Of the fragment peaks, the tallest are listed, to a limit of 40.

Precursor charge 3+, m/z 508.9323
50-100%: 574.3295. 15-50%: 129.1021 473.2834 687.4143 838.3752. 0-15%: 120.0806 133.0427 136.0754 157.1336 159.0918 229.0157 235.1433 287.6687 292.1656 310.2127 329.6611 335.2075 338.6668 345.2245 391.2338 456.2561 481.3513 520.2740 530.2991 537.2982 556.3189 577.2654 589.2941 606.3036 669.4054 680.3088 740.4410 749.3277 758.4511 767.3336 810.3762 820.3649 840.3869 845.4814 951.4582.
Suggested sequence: KYVEC[Carbamidomethyl]SALTQRGL [0.99]
Modifications: carbamidomethylation on C5 | Monoisotopic mass: 1523.7766 Da | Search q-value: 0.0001 | Residues whose order the peaks leave open: K1-Y2, R11-L13
Fragment matches: 133.0427 [immonium C(cam)], 136.0754 [immonium Y], 287.6687 [y5++], 292.1656 [b2], 335.2075 [y6-H2O++], 345.2245 [y3], 391.2338 [b3], 456.2561 [y4-NH3], 473.2834 [y4], 520.2740 [b4], 556.3189 [y5-H2O], 574.3295 [y5], 669.4054 [y6-H2O], 680.3088 [b5], 687.4143 [y6], 740.4410 [y7-H2O], 749.3277 [b6-H2O], 758.4511 [y7], 767.3336 [b6], 810.3762 [a7], 820.3649 [b7-H2O], 838.3752 [b7], 845.4814 [y8], 951.4582 [b8]

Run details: In terms of species, the sample is from Homo sapiens. Conditions of this sample: material: frontal cortex; clinical group: Alzheimer's disease. Enzyme: Lys-N. Fragment spectra were generated by HCD and measured on Orbitrap Eclipse.